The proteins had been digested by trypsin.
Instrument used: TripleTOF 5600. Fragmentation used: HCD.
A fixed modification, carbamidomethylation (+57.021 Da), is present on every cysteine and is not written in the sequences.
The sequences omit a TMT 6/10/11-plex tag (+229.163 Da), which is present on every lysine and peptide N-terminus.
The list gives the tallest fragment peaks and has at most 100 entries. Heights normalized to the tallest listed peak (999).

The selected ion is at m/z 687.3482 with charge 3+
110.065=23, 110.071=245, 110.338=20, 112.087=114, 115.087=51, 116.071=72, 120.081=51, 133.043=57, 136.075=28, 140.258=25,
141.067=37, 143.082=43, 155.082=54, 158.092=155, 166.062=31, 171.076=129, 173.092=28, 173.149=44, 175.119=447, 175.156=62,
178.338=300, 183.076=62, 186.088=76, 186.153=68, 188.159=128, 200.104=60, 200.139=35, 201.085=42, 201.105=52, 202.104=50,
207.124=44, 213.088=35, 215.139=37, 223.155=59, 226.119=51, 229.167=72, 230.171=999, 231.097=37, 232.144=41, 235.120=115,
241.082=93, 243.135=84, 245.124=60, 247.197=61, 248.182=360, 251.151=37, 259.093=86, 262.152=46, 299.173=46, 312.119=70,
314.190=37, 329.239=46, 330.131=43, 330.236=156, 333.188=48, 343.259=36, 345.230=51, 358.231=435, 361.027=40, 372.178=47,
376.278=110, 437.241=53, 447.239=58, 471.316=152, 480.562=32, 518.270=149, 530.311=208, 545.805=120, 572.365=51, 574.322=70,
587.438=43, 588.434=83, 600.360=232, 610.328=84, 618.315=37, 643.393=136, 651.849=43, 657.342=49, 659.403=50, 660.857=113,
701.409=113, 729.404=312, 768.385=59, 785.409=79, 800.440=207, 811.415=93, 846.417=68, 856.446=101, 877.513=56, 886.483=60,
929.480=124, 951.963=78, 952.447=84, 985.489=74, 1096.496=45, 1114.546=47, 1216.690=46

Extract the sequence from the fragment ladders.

A neutral mass of 2059.023 Da follows from the precursor at m/z 687.3482 with charge 3+.

Series: y; read from: C-terminus; start: water plus a proton (19.018):
y1 175.119: +156.101 = R
y2 262.152: +87.033 = S
y3 333.188: +71.036 = A
y4 447.239: +114.051 = N
y5 518.270: +71.031 = A
Delta mass, final y ion to intact peptide (MH+): 1541.76 = a gap, left open

The b-ion series, read from the N-terminus, with a start of 1.007 (one proton):
b1 358.231: +357.224 = Q with the terminal +229.16
b2 471.316: +113.085 = L/I
b3 600.360: +129.044 = E
b4 729.404: +129.044 = E
b5 800.440: +71.036 = A
b6 929.480: +129.040 = E

Given the precursor mass, the b ion at 929.480 and the y ion at 518.270 break bonds that are 613.29 apart: a gap, left open

What the steps support is QLEEAE{613.29}ANASR; they leave the rest open. L = Leu or Ile.

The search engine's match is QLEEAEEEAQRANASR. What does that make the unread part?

- EEAQR: calculated 613.282, observed 613.29
Total: 2059.013 Da calculated, 2059.023 Da from the precursor.

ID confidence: very strong, 99%
Fragment assignments: 112.087: imm. R-NH3 | 158.092: y1-NH3 | 175.119: y1 | 230.171: tag ion | 245.124: y2-NH3 | 262.152: y2 | 312.119: int EEA-H2O | 330.131: int EEA | 330.236: a1 | 333.188: y3 | 358.231: b1 | 372.178: int LEE | 437.241: y8^2+ | 447.239: y4 | 471.316: b2 | 518.270: y5 | 572.365: a3 | 600.360: b3 | 657.342: y6-NH3 | 701.409: a4 | 729.404: b4 | 785.409: y7-NH3 | 800.440: b5 | 856.446: y8-NH3 | 929.480: b6 | 985.489: y9-NH3 | 1114.546: y10-NH3